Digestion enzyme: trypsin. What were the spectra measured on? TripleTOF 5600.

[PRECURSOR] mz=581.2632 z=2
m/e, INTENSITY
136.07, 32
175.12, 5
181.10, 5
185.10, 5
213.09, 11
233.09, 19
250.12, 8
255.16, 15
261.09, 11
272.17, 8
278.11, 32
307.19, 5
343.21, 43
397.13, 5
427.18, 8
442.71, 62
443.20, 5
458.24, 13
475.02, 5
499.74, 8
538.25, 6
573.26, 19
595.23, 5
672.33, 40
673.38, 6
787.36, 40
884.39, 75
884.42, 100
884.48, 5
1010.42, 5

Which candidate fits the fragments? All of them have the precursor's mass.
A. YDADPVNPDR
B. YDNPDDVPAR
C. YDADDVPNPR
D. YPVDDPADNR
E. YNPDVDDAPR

Pick E, YNPDVDDAPR. b and y ions matched: 1 for A, 3 for B, 2 for C, 1 for D and 10 for E.

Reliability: confident
Labelled peaks: {"immonium Y": 136.07, "y1": 175.12, "PD internal": 213.09, "b2-NH3": 261.09, "y2": 272.17, "b2": 278.11, "y3": 343.21, "y8^2": 442.71, "y4": 458.24, "y5": 573.26, "y6": 672.33, "y7": 787.36, "y8": 884.42}